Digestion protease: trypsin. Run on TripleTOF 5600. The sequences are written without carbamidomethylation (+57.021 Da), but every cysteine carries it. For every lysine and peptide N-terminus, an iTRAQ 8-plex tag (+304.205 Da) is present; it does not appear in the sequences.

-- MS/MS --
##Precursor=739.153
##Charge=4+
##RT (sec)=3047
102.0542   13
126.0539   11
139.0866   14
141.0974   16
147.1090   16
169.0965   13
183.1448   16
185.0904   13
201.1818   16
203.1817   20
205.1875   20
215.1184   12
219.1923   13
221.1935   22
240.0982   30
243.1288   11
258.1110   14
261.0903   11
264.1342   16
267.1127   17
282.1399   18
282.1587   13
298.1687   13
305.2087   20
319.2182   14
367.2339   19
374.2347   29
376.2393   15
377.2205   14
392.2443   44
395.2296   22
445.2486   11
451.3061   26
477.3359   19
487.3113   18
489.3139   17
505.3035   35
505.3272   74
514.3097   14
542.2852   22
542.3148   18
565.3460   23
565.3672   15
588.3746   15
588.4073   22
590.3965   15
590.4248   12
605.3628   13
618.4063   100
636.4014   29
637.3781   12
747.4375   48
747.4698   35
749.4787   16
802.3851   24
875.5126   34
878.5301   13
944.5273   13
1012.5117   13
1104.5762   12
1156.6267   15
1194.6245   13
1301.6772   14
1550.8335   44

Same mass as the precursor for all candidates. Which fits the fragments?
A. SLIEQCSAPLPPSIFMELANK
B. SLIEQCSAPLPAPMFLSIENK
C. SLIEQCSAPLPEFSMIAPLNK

Option A. b and y ions matched to peaks: 11 for A, 7 for B and 7 for C.

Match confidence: 0.99
Identified fragments: 102.0542: immonium E, 392.2443: b1+, 395.2296: LPPS internal, 477.3359: a2+, 487.3113: b2-H2O+, 505.3272: b2+, 565.3672: y2+, 590.4248: a3+, 605.3628: PLPPSI internal, 618.4063: b3+, 636.4014: y3+, 747.4698: b4+, 749.4787: y4+, 875.5126: b5+, 878.5301: y5+, 1104.5762: b7-H2O+, 1156.6267: y7+, 1550.8335: y11+